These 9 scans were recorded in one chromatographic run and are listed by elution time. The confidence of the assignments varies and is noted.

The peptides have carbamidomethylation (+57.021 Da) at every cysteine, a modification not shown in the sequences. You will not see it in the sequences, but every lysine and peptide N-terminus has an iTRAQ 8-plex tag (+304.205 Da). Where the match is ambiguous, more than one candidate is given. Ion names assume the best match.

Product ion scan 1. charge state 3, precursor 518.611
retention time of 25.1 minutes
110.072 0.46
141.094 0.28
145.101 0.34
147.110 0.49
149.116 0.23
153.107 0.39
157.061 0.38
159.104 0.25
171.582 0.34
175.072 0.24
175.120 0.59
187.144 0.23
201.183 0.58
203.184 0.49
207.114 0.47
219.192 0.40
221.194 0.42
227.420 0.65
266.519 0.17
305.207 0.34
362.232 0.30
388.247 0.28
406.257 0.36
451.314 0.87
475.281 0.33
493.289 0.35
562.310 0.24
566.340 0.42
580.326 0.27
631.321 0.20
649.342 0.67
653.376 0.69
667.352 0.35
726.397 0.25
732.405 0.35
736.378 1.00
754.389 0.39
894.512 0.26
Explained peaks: 451.314 is y1 +K; 566.340 is y2 +D; 653.376 is y3 +S; 406.257 is b1 +T; 493.289 is b2 +S; 580.326 is b3 +S; 667.352 is b4 +S; 754.389 is b5 +S; 475.281 is b2-H2O; 562.310 is b3-H2O; 649.342 is b4-H2O; 736.378 is b5-H2O
Top hit: TSSSSFSDK
Match probability: 99%
Bond coverage: 8 of 8 | Neutral mass: 1552.811 Da

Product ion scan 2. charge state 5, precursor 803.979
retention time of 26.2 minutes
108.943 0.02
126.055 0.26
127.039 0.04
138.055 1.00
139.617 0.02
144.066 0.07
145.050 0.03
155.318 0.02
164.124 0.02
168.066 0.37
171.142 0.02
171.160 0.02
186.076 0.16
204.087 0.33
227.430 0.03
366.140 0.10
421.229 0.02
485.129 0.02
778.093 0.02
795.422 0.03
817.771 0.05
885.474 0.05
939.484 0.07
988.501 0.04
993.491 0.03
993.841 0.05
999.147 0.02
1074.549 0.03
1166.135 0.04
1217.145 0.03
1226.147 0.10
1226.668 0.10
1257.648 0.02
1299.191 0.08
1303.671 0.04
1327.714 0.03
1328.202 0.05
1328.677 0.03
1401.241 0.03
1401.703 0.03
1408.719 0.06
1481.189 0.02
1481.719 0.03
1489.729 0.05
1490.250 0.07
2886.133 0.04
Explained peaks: -
Top hit: none found
Neutral mass: 4014.859 Da

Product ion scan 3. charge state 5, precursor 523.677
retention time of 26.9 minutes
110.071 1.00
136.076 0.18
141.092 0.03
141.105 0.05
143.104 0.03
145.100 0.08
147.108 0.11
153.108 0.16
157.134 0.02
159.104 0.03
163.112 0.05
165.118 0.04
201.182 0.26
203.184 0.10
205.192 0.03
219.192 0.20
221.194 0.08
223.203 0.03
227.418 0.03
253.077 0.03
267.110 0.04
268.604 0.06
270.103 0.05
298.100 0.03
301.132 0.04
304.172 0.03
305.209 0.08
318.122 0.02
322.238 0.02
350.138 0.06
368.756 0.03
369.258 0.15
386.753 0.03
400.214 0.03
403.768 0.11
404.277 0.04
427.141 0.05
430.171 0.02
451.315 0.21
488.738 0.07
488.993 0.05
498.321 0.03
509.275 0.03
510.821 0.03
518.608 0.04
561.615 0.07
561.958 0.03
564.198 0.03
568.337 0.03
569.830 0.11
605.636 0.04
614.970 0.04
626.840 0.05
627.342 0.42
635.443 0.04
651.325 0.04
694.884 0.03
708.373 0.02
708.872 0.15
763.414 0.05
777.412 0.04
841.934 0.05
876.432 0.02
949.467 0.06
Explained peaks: -
Top hit: not identified
Neutral mass: 2613.349 Da

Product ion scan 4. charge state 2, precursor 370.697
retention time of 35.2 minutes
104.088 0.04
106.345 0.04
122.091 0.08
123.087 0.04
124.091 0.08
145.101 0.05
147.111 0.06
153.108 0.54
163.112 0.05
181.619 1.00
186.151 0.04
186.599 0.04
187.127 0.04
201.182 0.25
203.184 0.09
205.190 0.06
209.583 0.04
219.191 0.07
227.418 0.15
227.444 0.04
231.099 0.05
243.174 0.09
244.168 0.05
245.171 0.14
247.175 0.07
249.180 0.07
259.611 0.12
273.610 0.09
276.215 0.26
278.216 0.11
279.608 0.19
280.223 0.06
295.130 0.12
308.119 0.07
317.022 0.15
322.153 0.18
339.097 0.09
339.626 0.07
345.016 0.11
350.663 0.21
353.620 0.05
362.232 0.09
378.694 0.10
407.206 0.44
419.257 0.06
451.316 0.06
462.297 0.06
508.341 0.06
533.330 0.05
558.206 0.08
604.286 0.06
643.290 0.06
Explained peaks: -
Top hit: unknown
Neutral mass: 739.379 Da

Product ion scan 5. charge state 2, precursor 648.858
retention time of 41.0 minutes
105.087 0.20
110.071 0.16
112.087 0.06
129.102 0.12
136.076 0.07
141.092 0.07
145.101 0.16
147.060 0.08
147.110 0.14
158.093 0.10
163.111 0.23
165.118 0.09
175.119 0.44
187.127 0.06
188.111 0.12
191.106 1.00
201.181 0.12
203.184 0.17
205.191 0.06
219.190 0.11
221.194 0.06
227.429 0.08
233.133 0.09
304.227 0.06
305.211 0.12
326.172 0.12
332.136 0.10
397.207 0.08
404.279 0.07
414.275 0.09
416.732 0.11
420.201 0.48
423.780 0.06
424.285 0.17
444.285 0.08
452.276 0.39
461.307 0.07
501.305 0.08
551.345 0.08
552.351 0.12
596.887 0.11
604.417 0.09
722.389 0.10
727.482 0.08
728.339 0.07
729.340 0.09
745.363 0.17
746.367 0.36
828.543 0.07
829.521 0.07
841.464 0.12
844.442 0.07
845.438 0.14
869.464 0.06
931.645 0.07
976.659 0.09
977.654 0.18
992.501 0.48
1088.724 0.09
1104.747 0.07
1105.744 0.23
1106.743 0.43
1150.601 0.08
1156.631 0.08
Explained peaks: -
Top hit: no peptide assigned
Neutral mass: 1295.701 Da

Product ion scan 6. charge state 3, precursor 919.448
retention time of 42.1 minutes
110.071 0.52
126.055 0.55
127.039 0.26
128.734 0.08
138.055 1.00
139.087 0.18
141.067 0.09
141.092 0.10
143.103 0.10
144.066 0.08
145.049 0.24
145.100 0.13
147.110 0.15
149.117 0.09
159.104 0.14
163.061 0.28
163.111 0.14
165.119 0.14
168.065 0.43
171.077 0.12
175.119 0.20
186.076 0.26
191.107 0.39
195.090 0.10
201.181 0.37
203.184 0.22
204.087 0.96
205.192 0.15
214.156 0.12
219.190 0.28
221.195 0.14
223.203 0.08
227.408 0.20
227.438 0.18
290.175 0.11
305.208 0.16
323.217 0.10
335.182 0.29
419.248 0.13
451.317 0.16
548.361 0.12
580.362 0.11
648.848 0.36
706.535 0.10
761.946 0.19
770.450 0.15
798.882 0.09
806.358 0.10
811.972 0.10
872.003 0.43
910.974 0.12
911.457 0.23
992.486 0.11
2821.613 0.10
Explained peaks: -
Top hit: no reliable match
Neutral mass: 2755.322 Da

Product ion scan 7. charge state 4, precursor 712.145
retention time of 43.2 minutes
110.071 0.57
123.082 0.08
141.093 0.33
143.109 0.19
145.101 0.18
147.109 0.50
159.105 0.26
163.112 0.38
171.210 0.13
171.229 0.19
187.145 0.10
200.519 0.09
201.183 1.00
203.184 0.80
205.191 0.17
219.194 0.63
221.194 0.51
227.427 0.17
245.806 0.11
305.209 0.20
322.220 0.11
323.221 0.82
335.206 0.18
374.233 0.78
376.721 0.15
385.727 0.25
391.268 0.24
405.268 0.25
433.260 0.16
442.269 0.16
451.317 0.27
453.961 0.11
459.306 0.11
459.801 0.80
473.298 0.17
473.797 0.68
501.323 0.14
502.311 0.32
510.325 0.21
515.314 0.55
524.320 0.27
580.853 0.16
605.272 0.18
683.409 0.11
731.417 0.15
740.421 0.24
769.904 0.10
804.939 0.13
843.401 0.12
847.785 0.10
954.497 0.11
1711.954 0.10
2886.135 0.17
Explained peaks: -
Top hit: not identified
Neutral mass: 2844.551 Da

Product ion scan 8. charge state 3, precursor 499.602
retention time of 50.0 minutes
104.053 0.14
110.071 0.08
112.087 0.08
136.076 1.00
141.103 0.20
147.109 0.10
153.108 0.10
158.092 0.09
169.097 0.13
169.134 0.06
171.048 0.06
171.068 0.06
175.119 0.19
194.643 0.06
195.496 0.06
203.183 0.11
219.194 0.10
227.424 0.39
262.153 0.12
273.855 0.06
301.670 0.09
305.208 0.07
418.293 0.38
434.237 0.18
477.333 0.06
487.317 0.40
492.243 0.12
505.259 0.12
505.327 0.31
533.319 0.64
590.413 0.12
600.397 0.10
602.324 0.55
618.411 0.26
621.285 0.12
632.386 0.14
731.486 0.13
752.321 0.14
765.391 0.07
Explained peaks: 175.119 is y1 +R; 262.153 is y2 +S; 492.243 is y4 +TE; 621.285 is y5 +E; 752.321 is y6 +M; 418.293 is b1 +L; 533.319 is b2 +D; 632.386 is b3 +V; 158.092 is y1-NH3; 505.327 is a2; 104.053 is Imm-M; 112.087 is Imm-R-NH3
Top hit: LDVLMETESR
Match probability: 98%
Bond coverage: 8 of 9 | Neutral mass: 1495.784 Da
Likely also present: LSILYPATTGR [z=3] - 434.237 is y4; 602.324 is y6; 618.411 is b3; 765.391 is y7

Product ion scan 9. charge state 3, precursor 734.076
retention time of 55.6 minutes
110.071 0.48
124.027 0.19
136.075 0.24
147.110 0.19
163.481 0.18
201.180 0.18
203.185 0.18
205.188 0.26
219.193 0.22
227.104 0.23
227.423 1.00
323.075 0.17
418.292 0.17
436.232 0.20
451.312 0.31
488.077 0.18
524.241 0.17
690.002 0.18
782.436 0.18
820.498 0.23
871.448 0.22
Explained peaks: -
Top hit: none found
Neutral mass: 2199.206 Da

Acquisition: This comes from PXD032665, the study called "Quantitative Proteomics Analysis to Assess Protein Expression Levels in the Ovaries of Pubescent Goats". Organism(s): Capra hircus. Sample conditions: strain: Anhui white goat; material: ovary; itraq mix: prepubertal and pubertal ovaries. Digestion of the proteins employed trypsin. Spectra were acquired on Q Exactive HF.